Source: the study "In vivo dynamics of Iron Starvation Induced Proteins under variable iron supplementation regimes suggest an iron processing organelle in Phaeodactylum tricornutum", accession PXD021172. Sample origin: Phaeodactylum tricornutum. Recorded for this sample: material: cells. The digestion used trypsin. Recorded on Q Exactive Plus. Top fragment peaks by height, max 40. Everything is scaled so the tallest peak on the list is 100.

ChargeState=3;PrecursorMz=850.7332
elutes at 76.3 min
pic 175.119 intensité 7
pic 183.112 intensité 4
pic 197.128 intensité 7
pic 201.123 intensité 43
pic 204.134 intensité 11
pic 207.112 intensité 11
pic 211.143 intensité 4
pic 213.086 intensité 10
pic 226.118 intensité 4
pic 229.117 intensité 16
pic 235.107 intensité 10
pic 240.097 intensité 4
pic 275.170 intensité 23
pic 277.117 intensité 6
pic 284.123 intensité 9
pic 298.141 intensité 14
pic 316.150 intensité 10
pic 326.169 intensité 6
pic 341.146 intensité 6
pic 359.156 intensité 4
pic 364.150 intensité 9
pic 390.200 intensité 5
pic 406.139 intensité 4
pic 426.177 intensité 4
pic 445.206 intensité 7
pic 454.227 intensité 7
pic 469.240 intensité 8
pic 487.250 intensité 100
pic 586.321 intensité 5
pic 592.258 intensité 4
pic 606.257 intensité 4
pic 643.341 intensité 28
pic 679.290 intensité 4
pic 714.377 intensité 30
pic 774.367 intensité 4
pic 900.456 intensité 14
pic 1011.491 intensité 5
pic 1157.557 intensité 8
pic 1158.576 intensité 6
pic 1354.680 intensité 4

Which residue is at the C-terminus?
The residue is lysine (K).

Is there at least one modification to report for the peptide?
Yes, modified as follows: oxidation on M10.

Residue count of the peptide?
Peptide length = 24 residues.

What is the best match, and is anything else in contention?
DISFESLSGM[+15.9949]NPVEQWAGVPDAGK - 0.99

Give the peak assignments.
internal-PV at 197.128; a2 at 201.123; y2 at 204.134; internal-SF-CO at 207.112; internal-PD at 213.086; b2 at 229.117; internal-SF at 235.107; y3 at 275.170; internal-FE at 277.117; internal-PDA at 284.123; b3-H2O at 298.141; b3 at 316.150; internal-PVE at 326.169; internal-PDAG at 341.146; internal-SFE at 364.150; y4 at 390.200; internal-SGM[+15.9949]N at 406.139; b4-H2O at 445.206; internal-PVEQ at 454.227; y5-H2O at 469.240; y5 at 487.250; y6 at 586.321; b5 at 592.258; y7 at 643.341; b6 at 679.290; y8 at 714.377; b7-H2O at 774.367; y9 at 900.456; y10-NH3 at 1011.491; y11 at 1157.557

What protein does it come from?
Protein fucoxanthin chlorophyll a/c protein (Lhcf16, B7FV42), residues 98 to 121.